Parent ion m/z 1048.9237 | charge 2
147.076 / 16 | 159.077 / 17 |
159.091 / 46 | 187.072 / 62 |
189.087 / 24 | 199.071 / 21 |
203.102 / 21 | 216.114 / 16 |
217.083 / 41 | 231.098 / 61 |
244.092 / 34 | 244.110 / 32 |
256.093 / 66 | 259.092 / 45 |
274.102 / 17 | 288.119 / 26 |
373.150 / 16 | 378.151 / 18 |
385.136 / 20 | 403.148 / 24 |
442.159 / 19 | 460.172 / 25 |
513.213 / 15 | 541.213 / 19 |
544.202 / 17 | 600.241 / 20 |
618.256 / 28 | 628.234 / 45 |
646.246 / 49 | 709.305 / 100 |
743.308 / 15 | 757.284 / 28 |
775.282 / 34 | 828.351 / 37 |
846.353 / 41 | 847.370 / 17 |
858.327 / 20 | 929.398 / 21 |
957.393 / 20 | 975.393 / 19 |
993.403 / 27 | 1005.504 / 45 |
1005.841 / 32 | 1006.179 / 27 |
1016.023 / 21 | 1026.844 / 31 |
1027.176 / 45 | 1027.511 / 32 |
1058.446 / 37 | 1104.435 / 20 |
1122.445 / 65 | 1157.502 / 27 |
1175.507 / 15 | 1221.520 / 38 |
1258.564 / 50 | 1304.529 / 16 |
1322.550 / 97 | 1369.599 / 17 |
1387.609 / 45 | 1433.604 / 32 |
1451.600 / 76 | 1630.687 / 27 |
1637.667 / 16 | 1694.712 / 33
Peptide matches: {"DTGEGWETVEM[Oxidation]HPAYTEE": "99%"}
Modifications: oxidation on M11 | Molecular formula: C89H125N21O36S | Theoretical neutral mass: 2095.8317 Da | Bond coverage: 14 of 17 | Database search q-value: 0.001 | Protein: Nucleobindin-1 (NUCB1, Q02818) | Position in protein: 328-345 | Taxon: Homo sapiens
Annotation: int(TG) (159.077) | immonium W (159.091) | int(GE) (187.072) | a2 (189.087) | b2-H2O (199.071) | int(ET-CO) (203.102) | int(GW-CO) (216.114) | b2 (217.083) | int(ET) (231.098) | int(GEG) (244.092) | int(GW) (244.110) | b3-H2O (256.093) | y2-H2O (259.092) | b3 (274.102) | int(TGE) (288.119) | int(EGW) (373.150) | y3 (378.151) | b4-H2O (385.136) | b4 (403.148) | b5-H2O (442.159) | b5 (460.172) | int(VEM[Oxidation]H) (513.213) | y4 (541.213) | a6 (618.256) | b6-H2O (628.234) | b6 (646.246) | y6 (709.305) | b13²⁺ (743.308) | b7-H2O (757.284) | b7 (775.282) | y7-H2O (828.351) | y7 (846.353) | b8-H2O (858.327) | y8-CH4SO (929.398) | b9-H2O (957.393) | b9 (975.393) | y8 (993.403) | y9-CH4SO (1058.446) | b10 (1104.435) | y9 (1122.445) | y10 (1221.520) | y11-CH4SO (1258.564) | y11-H2O (1304.529) | y11 (1322.550) | y12-CH4SO (1387.609) | y12-H2O (1433.604) | y12 (1451.600) | y13 (1637.667) | y14 (1694.712)

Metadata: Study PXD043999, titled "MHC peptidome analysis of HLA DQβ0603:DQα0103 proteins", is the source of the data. Biological source: Homo sapiens. No digest: the peptides were measured without adding a protease. For these measurements the instrument was Q Exactive and fragmentation was done by HCD.